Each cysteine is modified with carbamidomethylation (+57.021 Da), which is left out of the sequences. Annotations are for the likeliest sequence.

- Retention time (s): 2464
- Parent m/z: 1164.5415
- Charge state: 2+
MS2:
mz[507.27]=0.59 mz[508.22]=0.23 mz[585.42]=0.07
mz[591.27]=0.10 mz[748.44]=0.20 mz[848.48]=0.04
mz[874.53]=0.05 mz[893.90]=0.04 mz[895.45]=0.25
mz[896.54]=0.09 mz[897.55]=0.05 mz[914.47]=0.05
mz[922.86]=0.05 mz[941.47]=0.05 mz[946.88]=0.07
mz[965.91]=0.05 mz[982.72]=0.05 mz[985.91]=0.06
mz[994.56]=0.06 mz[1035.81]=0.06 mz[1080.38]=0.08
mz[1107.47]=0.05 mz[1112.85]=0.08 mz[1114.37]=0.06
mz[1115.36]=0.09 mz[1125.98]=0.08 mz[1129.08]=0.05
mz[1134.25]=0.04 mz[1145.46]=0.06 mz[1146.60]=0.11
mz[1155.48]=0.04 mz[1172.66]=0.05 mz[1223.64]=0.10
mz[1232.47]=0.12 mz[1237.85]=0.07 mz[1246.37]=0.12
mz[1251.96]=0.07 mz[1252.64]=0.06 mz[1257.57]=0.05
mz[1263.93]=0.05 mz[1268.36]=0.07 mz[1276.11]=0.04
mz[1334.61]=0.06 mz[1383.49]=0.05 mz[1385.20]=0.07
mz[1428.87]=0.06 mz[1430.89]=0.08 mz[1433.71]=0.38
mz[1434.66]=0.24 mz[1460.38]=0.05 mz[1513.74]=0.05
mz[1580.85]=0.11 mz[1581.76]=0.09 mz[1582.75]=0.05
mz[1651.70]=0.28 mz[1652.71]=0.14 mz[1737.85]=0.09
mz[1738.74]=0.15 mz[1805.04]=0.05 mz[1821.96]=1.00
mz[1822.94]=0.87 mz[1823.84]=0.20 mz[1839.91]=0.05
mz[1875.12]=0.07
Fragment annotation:
y_4: 507.27
y_7: 748.44
y_8: 895.45
y_9: 994.56
y_15: 1737.85
b_5: 591.27
b_11: 1334.61
b_12: 1433.71
b_13: 1580.85
b_14: 1651.70
b_16: 1821.96
precursor-H2O^2: 1155.48
y_4 13C: 508.22
y_8 13C: 896.54
b_12 13C: 1434.66
b_13 13C: 1581.76
b_14 13C: 1652.71
b_16 13C: 1822.94
Suggested sequence: IYNAEPEEMQEVFAGIPYEV
Confidence: strong
PTMs: none
Formula: C106H154N22O35S
Calculated mass: 2327.0668 Da
Precursor error: +0.7 ppm
From protein: Uncharacterized protein (B2M23_12825, A0A0U3FE28)
Position in protein: 57-76
Protein's organism: Eubacterium limosum
Residues the ladder does not order: I1-E5, P6-E11, G15-I16, P17-V20

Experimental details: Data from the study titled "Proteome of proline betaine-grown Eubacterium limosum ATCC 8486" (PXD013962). The sample is from Eubacterium limosum. Conditions of this sample: strain: ATCC 8486; material: cells; medium: defined medium with 50 mM proline betaine; treatment: growth substrate proline betaine. Proteins were cut into peptides with trypsin. Data were collected on Orbitrap Fusion. MS2 resolution: low (0.5 m/z tolerance).